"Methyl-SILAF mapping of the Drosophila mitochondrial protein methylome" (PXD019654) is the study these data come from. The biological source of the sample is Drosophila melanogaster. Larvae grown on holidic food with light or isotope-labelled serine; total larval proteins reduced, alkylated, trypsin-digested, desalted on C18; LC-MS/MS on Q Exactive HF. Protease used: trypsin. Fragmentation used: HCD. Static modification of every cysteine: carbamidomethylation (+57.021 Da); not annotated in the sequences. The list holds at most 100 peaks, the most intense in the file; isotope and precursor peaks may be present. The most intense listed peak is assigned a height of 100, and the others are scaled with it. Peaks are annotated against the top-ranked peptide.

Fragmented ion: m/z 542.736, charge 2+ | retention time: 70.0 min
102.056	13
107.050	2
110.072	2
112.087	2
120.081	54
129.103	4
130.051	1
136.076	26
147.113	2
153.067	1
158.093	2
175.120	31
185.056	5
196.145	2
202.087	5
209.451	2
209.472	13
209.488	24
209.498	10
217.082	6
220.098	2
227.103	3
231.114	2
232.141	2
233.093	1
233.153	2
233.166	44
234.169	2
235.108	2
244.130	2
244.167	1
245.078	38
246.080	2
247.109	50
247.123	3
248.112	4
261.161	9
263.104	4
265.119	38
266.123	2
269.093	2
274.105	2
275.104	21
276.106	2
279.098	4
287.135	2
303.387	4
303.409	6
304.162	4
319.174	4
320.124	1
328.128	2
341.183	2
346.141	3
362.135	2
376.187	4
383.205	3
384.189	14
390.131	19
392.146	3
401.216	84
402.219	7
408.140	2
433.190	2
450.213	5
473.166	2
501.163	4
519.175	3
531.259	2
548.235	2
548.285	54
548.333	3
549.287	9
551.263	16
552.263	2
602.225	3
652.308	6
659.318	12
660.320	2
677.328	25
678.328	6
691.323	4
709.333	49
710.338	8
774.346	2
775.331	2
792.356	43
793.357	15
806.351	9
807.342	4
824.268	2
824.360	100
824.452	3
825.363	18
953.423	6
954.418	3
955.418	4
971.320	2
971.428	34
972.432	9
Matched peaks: 102.056 a1, 112.087 imm. R-NH3, 120.081 imm. F, 136.076 imm. Y, 158.093 y1-NH3, 175.120 y1, 217.082 DE-CO internal, 227.103 PE internal, 245.078 DE internal, 246.080 DE internal isotope, 265.119 a2, 266.123 a2 isotope, 275.104 b2-H2O, 276.106 b2-H2O isotope, 279.098 YD internal, 287.135 y2-NH3, 304.162 y2, 383.205 y3-H2O, 384.189 y3-NH3, 390.131 b3-H2O, 392.146 DEF internal, 401.216 y3, 402.219 y3 isotope, 408.140 b3, 519.175 b4-H2O, 531.259 y4-NH3, 548.285 y4, 549.287 y4 isotope, 659.318 y5-H2O, 660.320 y5-H2O isotope, 677.328 y5, 678.328 y5 isotope, 774.346 y6-H2O, 775.331 y6-NH3, 792.356 y6, 793.357 y6 isotope, 955.418 y7
ID: EYDEFPER, 0.99
Modified residues: none | Theoretical neutral mass: 1083.4509 Da | Matched intensity: 51% | Cleavages seen: 7 of 7 | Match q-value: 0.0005 | Precursor neutral mass: 1083.457 Da